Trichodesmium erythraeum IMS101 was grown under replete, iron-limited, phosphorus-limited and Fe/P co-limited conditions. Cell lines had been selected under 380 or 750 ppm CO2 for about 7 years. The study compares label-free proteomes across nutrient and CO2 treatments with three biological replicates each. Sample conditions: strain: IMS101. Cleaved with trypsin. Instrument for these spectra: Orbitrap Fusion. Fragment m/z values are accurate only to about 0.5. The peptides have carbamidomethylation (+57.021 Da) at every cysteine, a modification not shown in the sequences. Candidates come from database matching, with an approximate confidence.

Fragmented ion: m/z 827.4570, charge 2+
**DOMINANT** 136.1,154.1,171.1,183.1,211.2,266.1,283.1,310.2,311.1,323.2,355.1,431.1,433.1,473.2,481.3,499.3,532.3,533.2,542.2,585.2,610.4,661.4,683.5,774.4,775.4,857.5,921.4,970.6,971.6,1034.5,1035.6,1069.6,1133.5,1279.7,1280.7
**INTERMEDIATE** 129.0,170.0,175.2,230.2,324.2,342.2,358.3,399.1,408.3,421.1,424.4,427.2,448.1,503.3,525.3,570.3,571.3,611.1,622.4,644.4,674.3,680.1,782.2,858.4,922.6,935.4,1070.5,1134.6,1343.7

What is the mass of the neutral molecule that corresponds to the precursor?
Take the m/z, subtract 1.00728, multiply what remains by 2, and you get 1652.899 Da.

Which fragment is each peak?
y_4: 532.3
y_5 +E: 661.4
y_6 +L: 774.4
y_7 +M(+15.99): 921.4
y_8 +L: 1034.5
y_9 +V: 1133.5
y_11 +PL: 1343.7
b_3 +YFP: 408.3
y_5-NH3: 644.4
b_4-H2O: 503.3
a_2: 283.1
y_4+i: 533.2
y_6+i: 775.4
y_7+i: 922.6
y_9+i: 1134.6

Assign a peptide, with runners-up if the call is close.
YFPLVLM(+15.99)LEPLFR
Certainty: secure